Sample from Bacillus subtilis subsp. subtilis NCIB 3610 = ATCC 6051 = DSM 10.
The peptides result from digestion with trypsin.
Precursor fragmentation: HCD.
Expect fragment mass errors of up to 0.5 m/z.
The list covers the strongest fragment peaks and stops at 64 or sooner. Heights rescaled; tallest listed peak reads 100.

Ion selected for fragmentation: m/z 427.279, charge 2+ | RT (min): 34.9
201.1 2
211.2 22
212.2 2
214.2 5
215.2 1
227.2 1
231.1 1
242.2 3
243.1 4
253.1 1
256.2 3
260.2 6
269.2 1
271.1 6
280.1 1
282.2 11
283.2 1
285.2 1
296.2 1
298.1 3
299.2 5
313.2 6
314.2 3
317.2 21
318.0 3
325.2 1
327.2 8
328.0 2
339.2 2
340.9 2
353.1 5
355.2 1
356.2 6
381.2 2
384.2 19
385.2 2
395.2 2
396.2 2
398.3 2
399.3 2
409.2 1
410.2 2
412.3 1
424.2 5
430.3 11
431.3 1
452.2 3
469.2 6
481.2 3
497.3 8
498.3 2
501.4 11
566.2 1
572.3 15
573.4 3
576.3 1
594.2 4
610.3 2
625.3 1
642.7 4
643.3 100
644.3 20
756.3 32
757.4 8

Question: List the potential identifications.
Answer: PIAAAIGIK
Confidence: 99%

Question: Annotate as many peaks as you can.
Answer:
211.2,b2
242.2,y2-H2O
243.1,y2-NH3
260.2,y2
282.2,b3
299.2,y3-H2O
317.2,y3
353.1,b4
424.2,b5
430.3,y4
431.3,y4 13C
501.4,y5
572.3,y6
573.4,y6 13C
594.2,b7
643.3,y7
644.3,y7 13C
756.3,y8
757.4,y8 13C